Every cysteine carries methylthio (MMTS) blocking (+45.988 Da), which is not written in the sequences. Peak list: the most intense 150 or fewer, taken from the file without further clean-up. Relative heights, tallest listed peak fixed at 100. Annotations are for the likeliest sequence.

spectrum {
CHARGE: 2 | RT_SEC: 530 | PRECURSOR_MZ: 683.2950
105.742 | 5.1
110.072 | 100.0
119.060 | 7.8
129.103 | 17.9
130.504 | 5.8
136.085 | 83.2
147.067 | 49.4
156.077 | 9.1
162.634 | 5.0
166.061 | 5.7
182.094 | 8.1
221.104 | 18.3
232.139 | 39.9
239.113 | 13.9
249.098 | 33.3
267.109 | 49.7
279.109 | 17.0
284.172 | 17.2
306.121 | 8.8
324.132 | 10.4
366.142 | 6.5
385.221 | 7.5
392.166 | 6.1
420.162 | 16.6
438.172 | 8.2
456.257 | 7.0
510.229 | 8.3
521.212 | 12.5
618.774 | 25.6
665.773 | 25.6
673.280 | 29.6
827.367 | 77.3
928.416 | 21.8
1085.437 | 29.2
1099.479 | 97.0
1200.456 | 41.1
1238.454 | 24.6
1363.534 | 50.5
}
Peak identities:
110.072 → H immonium
232.139 → y2
239.113 → a2
249.098 → b2-H2O
267.109 → b2
306.121 → b3-H2O
324.132 → b3
420.162 → b4-H2O
438.172 → b4
510.229 → y4
521.212 → b5-H2O
618.774 → y11^2
827.367 → y7
928.416 → y8
1099.479 → y10
Peptide call: EHGNTPGYYDGR
How sure: confident, 99%
Elemental formula: C58H80N18O21; Monoisotopic mass: 1364.5745 Da; Explained intensity: 52%; Backbone bonds with an ion: 7 of 11; Precursor neutral mass: 1364.575 Da; Residues whose order the peaks leave open: P6-Y8, Y9-D10, G11-R12

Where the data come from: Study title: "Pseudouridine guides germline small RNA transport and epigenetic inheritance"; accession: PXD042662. The sample was taken from Arabidopsis thaliana. The sample: extract: anti-GFP immunoprecipitation. Proteolytic enzyme: trypsin. The mass spectrometer was Orbitrap Exploris 480.